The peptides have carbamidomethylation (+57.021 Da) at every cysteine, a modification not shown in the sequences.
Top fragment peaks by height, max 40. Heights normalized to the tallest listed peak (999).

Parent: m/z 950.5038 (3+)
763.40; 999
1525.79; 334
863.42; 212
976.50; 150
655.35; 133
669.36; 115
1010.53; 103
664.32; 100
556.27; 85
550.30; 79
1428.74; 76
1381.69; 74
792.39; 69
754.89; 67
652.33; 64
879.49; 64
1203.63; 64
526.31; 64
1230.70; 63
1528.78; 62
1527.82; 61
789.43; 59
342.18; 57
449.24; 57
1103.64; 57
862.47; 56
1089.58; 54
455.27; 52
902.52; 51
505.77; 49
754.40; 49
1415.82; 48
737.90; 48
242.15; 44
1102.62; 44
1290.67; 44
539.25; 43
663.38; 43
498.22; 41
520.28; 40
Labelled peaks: 242.15 [b(2)]; 342.18 [int PLM]; 449.24 [y(5)]; 455.27 [int LPLM]; 526.31 [int PLMLA]; 539.25 [b(5)-NH3]; 550.30 [int PPQNL]; 556.27 [b(5)]; 652.33 [b(6)-NH3]; 655.35 [int PLMLAE]; 663.38 [int PPQNLI]; 664.32 [y(7)]; 669.36 [b(6)]; 754.40 [y(15)-H2O 2+]; 754.89 [y(15)-NH3 2+]; 763.40 [y(15) 2+]; 792.39 [y(8)]; 862.47 [b(8)-NH3]; 863.42 [y(9)]; 879.49 [b(8)]; 976.50 [y(10)]; 1010.53 [b(9)]; 1089.58 [y(11)]; 1203.63 [y(12)]; 1428.74 [y(14)]; 1525.79 [y(15)]
Sequence: IQENALPLMLAEPPQNLIAQSQSGTGK selected as M+1
ID confidence: good, 90%
PTMs: none
Chemical formula: C123H206N34O41S
Calculated monoisotopic mass: 2847.4800 Da
Backbone bonds with an ion: 14 of 26
Measured neutral mass: 2848.490 Da (M+1 peak)
Residues whose order the peaks leave open: I1-Q2, E3-A5, P7-L8, L10-E12, P14-Q15, S21-Q22, S23-K27

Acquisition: This sample is of Homo sapiens origin. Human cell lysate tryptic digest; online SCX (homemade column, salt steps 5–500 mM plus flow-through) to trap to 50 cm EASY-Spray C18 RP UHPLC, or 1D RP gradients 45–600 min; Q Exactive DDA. Sample details: run type: fraction series; material: cell lysate tryptic digest; method: 2D SCX-RP UHPLC-MS/MS, long gradients; fraction: SCX 20 mM salt step. The protease used was trypsin. Frag. method: HCD.